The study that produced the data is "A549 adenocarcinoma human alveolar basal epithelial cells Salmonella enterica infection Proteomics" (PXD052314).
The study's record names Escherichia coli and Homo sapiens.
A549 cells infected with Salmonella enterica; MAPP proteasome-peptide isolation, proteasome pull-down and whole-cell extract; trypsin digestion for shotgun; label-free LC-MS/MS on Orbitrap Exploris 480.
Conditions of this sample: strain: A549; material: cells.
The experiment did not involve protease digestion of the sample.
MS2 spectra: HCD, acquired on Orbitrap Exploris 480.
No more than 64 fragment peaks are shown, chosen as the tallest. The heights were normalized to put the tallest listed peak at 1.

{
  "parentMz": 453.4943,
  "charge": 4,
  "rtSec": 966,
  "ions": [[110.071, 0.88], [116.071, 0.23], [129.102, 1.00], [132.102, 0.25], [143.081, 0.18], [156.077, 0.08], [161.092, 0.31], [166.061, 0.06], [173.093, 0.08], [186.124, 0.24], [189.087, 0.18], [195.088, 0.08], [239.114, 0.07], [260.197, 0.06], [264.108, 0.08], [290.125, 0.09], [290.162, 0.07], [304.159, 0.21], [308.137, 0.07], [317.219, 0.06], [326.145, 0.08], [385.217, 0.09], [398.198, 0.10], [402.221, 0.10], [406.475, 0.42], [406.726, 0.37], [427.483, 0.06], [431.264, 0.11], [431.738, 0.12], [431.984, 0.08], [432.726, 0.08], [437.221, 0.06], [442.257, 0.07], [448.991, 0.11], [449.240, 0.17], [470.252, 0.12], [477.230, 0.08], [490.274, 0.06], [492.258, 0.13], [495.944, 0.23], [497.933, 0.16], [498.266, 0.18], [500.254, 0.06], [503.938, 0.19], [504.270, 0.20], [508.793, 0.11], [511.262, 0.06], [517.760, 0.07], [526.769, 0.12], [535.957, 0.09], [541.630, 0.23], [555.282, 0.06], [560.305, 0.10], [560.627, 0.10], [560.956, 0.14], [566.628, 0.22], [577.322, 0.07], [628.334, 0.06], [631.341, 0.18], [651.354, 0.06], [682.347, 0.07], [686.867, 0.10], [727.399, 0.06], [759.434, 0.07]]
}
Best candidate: STHGKFHGTVKAENGKL
Posterior probability: 99%
Other candidates: none close
PTMs: none; Chemical formula: C79H127N25O24; Error: -0.3 ppm; Intensity explained: 57%; Backbone bonds with an ion: 14 of 16; Observed mass: 1809.948 Da; Order not shown by the fragments: G4-K5, G8-T9
Peaks accounted for: {"110.071": "H immonium", "406.475": "y15^4", "406.726": "y15^4 13C", "161.092": "a2", "132.102": "y1", "186.124": "GK internal", "495.944": "y14^3", "541.630": "y15^3", "631.341": "y6", "189.087": "b2", "449.240": "prec-17^4", "560.956": "b16^3 13C", "470.252": "HGKF internal", "526.769": "b10^2", "431.738": "y16^4", "508.793": "y10^2", "448.991": "prec-18^4", "431.264": "y4", "560.627": "b16^3", "398.198": "b7^2", "560.305": "y5", "385.217": "y11^3", "195.088": "HG internal", "477.230": "b9^2", "326.145": "b3", "308.137": "b3-18", "577.322": "y11^2", "682.347": "b13-17^2", "517.760": "b10-18^2", "759.434": "y7", "239.114": "TH internal", "260.197": "y2", "317.219": "y3", "511.262": "b5"}